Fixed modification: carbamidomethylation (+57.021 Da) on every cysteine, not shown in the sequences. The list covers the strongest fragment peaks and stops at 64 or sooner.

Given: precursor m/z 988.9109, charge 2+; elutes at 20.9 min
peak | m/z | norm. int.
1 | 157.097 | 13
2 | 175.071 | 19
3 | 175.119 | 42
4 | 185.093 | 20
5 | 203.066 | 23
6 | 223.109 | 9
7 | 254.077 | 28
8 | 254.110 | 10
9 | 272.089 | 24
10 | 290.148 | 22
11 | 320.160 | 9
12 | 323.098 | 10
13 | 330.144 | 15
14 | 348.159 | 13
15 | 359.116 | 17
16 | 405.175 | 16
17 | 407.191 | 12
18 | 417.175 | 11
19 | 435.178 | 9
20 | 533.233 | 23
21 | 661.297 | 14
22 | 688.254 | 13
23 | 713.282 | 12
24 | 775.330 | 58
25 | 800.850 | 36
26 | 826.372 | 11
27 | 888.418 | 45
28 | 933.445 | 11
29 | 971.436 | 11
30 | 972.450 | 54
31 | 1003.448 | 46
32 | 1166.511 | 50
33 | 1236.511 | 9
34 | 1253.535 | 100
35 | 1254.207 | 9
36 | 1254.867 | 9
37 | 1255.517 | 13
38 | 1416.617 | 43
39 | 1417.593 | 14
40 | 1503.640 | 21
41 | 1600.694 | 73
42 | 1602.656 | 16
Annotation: 175.119 [y1] | 290.148 [y2] | 405.175 [y3] | 533.233 [y4] | 661.297 [y5] | 775.330 [y6] | 888.418 [y7] | 1003.448 [y8] | 1166.511 [y9] | 1253.535 [y10] | 1416.617 [y11] | 1503.640 [y12] | 1600.694 [y13] | 800.850 [y13++] | 203.066 [b2] | 1236.511 [y10-NH3] | 272.089 [b3-H2O] | 359.116 [b4-H2O] | 175.071 [a2] | 157.097 [internal SP-CO] | 185.093 [internal SP] | 330.144 [internal PSY-H2O] | 348.159 [internal PSY] | 713.282 [internal PSYSYD]
Top candidate: DSSSPSYSYDINQQDDR
Confidence in the match: 99%
Modified residues: none; Molecular formula: C80H117N23O36; Error: +2.1 ppm; Cleavages seen: 14 of 16; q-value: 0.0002; Observed mass: 1975.807 Da; Residues the ladder does not order: D1-S2

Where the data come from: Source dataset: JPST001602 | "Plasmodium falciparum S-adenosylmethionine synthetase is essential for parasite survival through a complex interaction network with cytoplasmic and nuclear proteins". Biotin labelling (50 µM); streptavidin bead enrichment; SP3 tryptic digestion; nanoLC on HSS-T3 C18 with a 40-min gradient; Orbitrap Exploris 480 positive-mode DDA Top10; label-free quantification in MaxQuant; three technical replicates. Sample conditions: organism: Plasmodium falciparum; strain: NF54; extract: streptavidin pull-down of biotinylated proteins; method: nanoLC-MS/MS Orbitrap Exploris 480 DDA positive mode. Proteolysis: trypsin. Fragmentation was done with HCD.